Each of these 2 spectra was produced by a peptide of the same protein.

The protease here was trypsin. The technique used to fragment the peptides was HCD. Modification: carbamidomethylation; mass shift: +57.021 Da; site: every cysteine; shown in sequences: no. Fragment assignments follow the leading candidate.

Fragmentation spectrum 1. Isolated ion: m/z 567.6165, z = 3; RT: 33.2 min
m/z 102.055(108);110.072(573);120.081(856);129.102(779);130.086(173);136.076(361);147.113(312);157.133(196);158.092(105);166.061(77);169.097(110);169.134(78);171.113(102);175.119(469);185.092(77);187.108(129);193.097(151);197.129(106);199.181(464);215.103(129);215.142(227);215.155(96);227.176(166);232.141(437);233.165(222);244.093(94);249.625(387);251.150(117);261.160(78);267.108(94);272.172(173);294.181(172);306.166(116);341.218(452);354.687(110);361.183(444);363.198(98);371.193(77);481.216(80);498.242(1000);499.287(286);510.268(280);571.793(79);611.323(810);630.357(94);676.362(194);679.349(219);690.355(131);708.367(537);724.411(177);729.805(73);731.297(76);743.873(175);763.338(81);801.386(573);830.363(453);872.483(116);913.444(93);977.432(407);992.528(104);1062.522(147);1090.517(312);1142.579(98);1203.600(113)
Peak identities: 175.119 is y1 | 232.141 is y2 | 361.183 is y3 | 498.242 is y4 | 249.625 is y4²⁺ | 611.323 is y5 | 306.166 is y5²⁺ | 724.411 is y6 | 679.349 is y11²⁺ | 743.873 is y12²⁺ | 801.386 is y13²⁺ | 215.103 is b2 | 830.363 is b7 | 977.432 is b8 | 1090.517 is b9 | 1203.600 is b10 | 158.092 is y1-NH3 | 481.216 is y4-NH3 | 187.108 is a2 | 1062.522 is a9 | 199.181 is int. LL-CO | 227.176 is int. LL | 233.165 is int. FL-CO | 244.093 is int. EN | 251.150 is int. LH | 261.160 is int. FL | 267.108 is int. HE | 102.055 is E immonium | 110.072 is H immonium | 120.081 is F immonium
Peptide matches:
1. VDENRSEFLLHEGR (near certain, 99%)

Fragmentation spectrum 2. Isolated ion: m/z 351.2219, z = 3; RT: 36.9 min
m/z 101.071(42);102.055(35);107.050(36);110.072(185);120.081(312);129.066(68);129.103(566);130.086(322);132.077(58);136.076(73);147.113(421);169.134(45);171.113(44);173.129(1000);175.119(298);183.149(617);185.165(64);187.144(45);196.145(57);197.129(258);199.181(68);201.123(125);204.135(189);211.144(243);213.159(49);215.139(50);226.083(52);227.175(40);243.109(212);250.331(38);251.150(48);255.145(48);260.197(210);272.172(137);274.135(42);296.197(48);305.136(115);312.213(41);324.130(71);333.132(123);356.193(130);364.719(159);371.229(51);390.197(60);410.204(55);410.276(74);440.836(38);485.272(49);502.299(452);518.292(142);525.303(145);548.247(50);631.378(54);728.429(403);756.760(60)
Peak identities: 147.113 is y1 | 204.135 is y2 | 390.197 is y4 | 518.292 is y5 | 631.378 is y6 | 728.429 is y7 | 364.719 is y7²⁺ | 211.144 is b2 | 129.103 is y1-H2O | 130.086 is y1-NH3 | 183.149 is a2 | 410.276 is int. PLKA | 525.303 is int. PLKAD
Peptide matches:
1. LPLPLKADGK (near certain, 99%)

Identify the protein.
AT-rich interactive domain-containing protein 1B (ARID1B, Q8NFD5, Homo sapiens).